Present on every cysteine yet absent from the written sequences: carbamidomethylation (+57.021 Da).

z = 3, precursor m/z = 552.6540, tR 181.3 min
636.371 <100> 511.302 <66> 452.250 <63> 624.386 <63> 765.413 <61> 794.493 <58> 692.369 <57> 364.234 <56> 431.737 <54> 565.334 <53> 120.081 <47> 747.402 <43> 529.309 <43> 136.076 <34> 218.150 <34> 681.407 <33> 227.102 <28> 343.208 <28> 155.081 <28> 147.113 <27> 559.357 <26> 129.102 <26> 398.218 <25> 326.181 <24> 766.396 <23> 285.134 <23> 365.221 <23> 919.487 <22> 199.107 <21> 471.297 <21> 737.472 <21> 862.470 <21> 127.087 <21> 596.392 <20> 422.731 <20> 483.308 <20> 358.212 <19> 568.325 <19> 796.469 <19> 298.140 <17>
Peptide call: LLHFLLGPEALSFAK
Match confidence: 0.99
Mods: none; Elemental formula: C81H126N18O19; Theoretical neutral mass: 1654.9447 Da; Matched intensity: 75%; Bond coverage: 12 of 14; Organism: Homo sapiens; Neutral mass: 1654.940 Da; Order not shown by the fragments: L1-H3
Ion assignments: imm(F) at 120.081, internal GP-CO at 127.087, y1-H2O at 129.102, y1 at 147.113, internal GP at 155.081, internal PE-CO at 199.107, y2 at 218.150, internal PE at 227.102, internal HF at 285.134, internal PEA at 298.140, b3 at 364.234, y3 at 365.221, internal LHF at 398.218, y8-H2O^2 at 422.731, y8^2 at 431.737, y4 at 452.250, a4 at 483.308, b4 at 511.302, y5 at 565.334, a5 at 596.392, b5 at 624.386, y6 at 636.371, b6 at 737.472, y7-H2O at 747.402, y7 at 765.413, b7 at 794.493, y8 at 862.470, y9 at 919.487

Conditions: The biological material was derived from Homo sapiens. The sample: run type: fraction series; strain: HEK293; material: cells; dose: 250 µg peptide; fraction: 06. Fragmentation: HCD.